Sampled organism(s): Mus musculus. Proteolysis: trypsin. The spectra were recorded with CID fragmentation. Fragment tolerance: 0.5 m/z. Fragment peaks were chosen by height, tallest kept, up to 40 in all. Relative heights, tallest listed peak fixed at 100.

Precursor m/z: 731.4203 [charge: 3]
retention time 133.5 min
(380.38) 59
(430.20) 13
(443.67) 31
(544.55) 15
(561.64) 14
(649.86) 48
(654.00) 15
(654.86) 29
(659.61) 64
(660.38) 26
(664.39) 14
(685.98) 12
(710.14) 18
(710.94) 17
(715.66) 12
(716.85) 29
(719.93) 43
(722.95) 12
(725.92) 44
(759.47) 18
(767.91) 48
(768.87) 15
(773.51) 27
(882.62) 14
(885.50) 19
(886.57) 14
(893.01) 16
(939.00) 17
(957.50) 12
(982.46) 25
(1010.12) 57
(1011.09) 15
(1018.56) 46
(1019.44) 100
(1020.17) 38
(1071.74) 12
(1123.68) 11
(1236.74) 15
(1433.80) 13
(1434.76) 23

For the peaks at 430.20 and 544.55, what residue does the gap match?
For a gap of 114.35, the match is asparagine (N), with residue mass 114.04.

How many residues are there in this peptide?
It contains 15 residues.

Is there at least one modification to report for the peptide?
Yes, the peptide bears a TMT 6/10/11-plex tag on the N-terminus and a TMT 6/10/11-plex tag on K14.

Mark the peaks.
759.47 is y4 | 380.38 is y4^2+ | 654.00 is y9^2+ | 767.91 is y11^2+ | 939.00 is y14^2+ | 430.20 is b2 | 544.55 is b3 | 773.51 is b5 | 957.50 is b7 | 1433.80 is b11 | 659.61 is b4 or b10^2+

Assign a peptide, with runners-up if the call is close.
(+229.16)-SINDNIAIFTDVQK(+229.16)R
Est. probability: 99%
Alternative assignments: none

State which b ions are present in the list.
b2, b3, b5, b7 and b11.

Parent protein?
Cytoskeleton-associated protein 4 (Ckap4, Q8BMK4), residues 226 to 240.

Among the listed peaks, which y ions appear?
y4, y9, y11 and y14.